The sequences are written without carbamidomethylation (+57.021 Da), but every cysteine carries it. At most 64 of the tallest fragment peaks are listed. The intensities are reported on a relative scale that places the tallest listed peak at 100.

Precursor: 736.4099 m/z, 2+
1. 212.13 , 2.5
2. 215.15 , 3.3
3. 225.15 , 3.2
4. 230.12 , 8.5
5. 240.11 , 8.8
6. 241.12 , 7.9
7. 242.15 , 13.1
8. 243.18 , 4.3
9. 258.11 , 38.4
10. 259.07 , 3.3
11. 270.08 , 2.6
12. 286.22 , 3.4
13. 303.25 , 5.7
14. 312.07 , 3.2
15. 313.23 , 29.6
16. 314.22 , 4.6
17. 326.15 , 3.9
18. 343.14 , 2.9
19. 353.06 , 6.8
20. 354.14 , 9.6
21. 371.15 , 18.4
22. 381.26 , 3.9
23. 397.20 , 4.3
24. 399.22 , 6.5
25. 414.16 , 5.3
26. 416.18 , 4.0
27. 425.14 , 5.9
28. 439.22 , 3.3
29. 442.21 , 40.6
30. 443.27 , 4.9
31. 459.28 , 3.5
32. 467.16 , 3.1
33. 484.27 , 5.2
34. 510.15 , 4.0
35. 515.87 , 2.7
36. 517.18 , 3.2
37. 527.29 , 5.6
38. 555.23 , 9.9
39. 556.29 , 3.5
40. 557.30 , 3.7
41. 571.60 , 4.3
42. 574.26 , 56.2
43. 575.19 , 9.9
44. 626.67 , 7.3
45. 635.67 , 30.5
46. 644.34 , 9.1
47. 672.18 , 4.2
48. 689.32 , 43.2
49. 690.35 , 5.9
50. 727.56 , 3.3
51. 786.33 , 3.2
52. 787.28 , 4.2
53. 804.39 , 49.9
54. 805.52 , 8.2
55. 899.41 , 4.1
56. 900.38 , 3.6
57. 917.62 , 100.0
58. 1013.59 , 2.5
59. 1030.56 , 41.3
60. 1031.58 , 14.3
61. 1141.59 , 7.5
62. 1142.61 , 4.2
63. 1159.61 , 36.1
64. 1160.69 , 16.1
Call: ALQEIIDDGTLKR 99%
Modifications: none; Precursor error: +0.7 ppm; Backbone bonds with an ion: 10 of 12; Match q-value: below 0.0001; Protein match: L-cystine-binding protein TcyK (tcyK, O34852); Organism: Bacillus subtilis; Order not fixed by the main ion series: A1-L2, K12-R13
Matched peaks: y8 = 917.62, y5 = 574.26, y7 = 804.39, y6 = 689.32, y9 = 1030.56, b4 = 442.21, y10 = 1159.61, b3 = 313.23, y10 M+1 = 1160.69, y9 M+1 = 1031.58, y5 M+1 = 575.19, b5 = 555.23, y11(2+) = 644.34, y7 M+1 = 805.52, y3-NH3 = 399.22, b4-NH3 = 425.14, y6 M+1 = 690.35, y2 = 303.25, a5 = 527.29, a4 = 414.16, b4 M+1 = 443.27, y7-NH3 = 787.28, y8-H2O = 899.41, y3 = 416.18, y5-NH3 = 557.30, y8(2+) = 459.28, y2-NH3 = 286.22, y7-H2O = 786.33, y4 = 517.18, y9(2+) = 515.87, y9-NH3 = 1013.59

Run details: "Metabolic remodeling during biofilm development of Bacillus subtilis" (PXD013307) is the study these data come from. Species: Bacillus subtilis subsp. subtilis NCIB 3610 = ATCC 6051 = DSM 10. Conditions of this sample: strain: NCIB 3610; material: pellicle biofilm cells; time: 32 h. Enzyme used for proteolysis: trypsin. Spectra were acquired by HCD fragmentation. Low-resolution MS/MS; allow 0.5 m/z on fragment masses.